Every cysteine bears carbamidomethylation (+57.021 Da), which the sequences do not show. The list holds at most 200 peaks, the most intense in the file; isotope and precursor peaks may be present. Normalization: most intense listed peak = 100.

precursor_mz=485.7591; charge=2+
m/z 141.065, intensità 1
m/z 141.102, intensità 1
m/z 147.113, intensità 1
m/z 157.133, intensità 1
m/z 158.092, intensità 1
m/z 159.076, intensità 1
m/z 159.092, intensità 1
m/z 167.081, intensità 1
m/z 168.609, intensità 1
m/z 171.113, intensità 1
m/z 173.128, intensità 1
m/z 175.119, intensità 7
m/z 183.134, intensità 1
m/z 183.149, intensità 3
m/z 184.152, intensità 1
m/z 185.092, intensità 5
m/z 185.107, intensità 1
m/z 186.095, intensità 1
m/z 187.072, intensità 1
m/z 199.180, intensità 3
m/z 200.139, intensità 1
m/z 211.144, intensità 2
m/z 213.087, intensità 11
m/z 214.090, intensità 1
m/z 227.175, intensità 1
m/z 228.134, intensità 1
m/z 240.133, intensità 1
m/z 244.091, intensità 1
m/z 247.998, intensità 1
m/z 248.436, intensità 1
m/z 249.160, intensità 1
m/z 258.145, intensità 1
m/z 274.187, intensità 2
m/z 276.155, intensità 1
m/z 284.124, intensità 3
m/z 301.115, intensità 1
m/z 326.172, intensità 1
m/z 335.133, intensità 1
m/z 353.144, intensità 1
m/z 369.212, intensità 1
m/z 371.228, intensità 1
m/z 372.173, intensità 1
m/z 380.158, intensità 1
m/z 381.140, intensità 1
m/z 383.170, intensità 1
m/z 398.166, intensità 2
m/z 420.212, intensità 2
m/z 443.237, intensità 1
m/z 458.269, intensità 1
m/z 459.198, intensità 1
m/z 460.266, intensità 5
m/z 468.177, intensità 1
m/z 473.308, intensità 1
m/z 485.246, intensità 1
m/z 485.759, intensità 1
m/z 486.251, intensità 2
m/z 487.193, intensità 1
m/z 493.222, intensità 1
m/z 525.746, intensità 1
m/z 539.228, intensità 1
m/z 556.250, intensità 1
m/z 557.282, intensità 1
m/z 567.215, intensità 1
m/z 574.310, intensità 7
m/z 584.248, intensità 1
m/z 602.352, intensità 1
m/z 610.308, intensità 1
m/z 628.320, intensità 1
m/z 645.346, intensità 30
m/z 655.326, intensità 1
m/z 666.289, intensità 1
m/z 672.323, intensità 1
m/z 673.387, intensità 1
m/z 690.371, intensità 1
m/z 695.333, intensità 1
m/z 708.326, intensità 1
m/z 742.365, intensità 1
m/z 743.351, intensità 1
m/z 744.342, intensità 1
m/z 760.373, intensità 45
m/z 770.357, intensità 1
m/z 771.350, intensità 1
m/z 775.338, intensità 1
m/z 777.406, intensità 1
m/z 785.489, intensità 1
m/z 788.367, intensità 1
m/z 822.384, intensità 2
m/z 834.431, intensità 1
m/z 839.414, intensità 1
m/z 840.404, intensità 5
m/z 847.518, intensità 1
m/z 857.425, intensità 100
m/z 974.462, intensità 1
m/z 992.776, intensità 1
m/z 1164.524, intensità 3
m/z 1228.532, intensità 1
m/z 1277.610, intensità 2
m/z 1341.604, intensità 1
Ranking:
1. IPDANWVR - near certain
Molecular formula: C44H67N13O12
Calculated mass: 969.5032 Da
Mass error: +0.4 ppm
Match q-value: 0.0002
Protein's organism: Caenorhabditis elegans
Residues whose order the peaks leave open: none
Fragment ions: 158.092 [y1-NH3], 159.076 [internal DA-CO], 159.092 [imm(W)], 175.119 [y1], 183.149 [a2], 184.152 [a2 M+1], 185.092 [internal PD-CO], 186.095 [internal PD-CO M+1], 187.072 [internal DA], 211.144 [b2], 213.087 [internal PD], 214.090 [internal PD M+1], 274.187 [y2], 284.124 [internal PDA], 301.115 [internal DAN], 326.172 [b3], 372.173 [y6-NH3²⁺], 398.166 [internal PDAN], 420.212 [y7-H2O²⁺], 443.237 [y3-NH3], 460.266 [y3], 485.759 [p²⁺], 487.193 [internal DANW], 557.282 [y4-NH3], 574.310 [y4], 584.248 [internal PDANW], 628.320 [y5-NH3], 645.346 [y5], 742.365 [y6-H2O], 743.351 [y6-NH3], 760.373 [y6], 839.414 [y7-H2O], 840.404 [y7-NH3], 857.425 [y7]

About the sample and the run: Taxon: Caenorhabditis elegans. Sample details: material: whole worm lysate, RNA bait pulldown; time: gravid adult; medium: NGM plates with E. coli HB101. The enzyme used for digestion was trypsin. Instrument of acquisition: Q Exactive. Fragments with a clear isotope pattern were recalculated as singly charged ions.